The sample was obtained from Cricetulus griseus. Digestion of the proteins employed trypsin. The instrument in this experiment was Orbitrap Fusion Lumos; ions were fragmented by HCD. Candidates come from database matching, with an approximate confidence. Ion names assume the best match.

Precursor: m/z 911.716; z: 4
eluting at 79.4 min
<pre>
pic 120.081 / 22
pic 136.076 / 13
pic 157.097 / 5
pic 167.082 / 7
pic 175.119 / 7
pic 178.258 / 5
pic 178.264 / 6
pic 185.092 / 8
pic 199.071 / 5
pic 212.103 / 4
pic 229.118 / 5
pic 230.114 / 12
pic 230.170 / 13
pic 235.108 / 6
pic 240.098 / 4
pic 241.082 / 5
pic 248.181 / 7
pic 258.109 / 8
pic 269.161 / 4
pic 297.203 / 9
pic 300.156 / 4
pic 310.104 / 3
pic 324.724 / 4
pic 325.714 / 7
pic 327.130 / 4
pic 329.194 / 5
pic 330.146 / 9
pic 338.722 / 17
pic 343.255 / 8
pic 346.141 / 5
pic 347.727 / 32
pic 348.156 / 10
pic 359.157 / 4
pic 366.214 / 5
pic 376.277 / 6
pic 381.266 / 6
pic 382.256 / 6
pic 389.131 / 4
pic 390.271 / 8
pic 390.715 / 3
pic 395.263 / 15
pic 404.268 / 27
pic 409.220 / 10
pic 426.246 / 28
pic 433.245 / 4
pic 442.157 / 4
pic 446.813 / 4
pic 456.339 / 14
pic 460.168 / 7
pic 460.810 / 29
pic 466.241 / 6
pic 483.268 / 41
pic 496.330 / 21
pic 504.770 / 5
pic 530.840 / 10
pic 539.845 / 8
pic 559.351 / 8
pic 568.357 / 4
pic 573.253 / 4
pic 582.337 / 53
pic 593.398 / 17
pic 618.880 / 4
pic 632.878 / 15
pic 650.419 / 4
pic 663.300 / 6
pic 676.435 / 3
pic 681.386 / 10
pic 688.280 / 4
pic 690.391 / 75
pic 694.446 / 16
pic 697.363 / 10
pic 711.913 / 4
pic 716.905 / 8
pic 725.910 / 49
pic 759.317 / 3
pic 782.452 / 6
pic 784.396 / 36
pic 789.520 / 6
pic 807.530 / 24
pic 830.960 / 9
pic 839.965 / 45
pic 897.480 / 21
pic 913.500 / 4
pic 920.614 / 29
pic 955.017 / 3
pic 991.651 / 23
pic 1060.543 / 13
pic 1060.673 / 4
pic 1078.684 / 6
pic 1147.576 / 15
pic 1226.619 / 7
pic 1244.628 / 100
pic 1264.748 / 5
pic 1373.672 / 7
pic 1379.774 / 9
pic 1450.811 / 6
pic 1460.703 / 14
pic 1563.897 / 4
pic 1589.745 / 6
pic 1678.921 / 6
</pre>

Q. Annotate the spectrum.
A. 175.119 y1 | 329.194 y3 | 426.246 y4 | 483.268 y5 | 582.337 y6 | 697.363 y7 | 784.396 y8 | 897.480 y9 | 1060.543 y10 | 1147.576 y11 | 1244.628 y12 | 1373.672 y13 | 1460.703 y14 | 1589.745 y15 | 343.255 b1 | 456.339 b2 | 593.398 b3 | 297.203 b3^2 | 694.446 b4 | 347.727 b4^2 | 807.530 b5 | 404.268 b5^2 | 920.614 b6 | 460.810 b6^2 | 991.651 b7 | 496.330 b7^2 | 1078.684 b8 | 539.845 b8^2 | 568.357 b9^2 | 1264.748 b10 | 632.878 b10^2 | 1379.774 b11 | 690.391 b11^2 | 1450.811 b12 | 725.910 b12^2 | 1563.897 b13 | 782.452 b13^2 | 1678.921 b14 | 839.965 b14^2 | 913.500 b15^2 | 409.220 y4-17 | 466.241 y5-17 | 1226.619 y12-18 | 676.435 b4-18 | 338.722 b4-18^2 | 789.520 b5-18 | 395.263 b5-18^2 | 1060.673 b8-18 | 530.840 b8-18^2 | 559.351 b9-18^2 | 681.386 b11-18^2 | 716.905 b12-18^2 | 830.960 b14-18^2 | 955.017 b16-18^2 | 157.097 internal-VG | 167.082 internal-PS-18 | 185.092 internal-PS | 212.103 internal-TQ-18 | 229.118 internal-LD | 230.114 internal-TQ | 240.098 internal-QE-18 | 258.109 internal-QE | 300.156 internal-DAL | 330.146 internal-PSY-18 | 348.156 internal-PSY | 359.157 internal-TQE | 389.131 internal-SGED | 663.300 internal-PSYISD | 120.081 immonium F | 136.076 immonium Y | 230.170 intact tag

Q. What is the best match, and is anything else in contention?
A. [+229.1629]-ILHTLLASGEDALDFTQESEPSYISDVGPPGR
Reliability: 99%

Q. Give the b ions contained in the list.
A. b1, b2, b3, b4, b5, b6, b7, b8, b9, b10, b11, b12, b13, b14 and b15.

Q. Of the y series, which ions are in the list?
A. y1, y3, y4, y5, y6, y7, y8, y9, y10, y11, y12, y13, y14 and y15.

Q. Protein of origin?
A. Nuclear pore complex protein Nup93 (Nup93, A0A8C2MRW7), residues 144 to 175 (shared; other genes: 1).

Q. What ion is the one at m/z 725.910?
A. You are looking at b12^2 at m/z 725.910, which corresponds to the first 12 residues (ILHTLLASGEDA), charge 2+.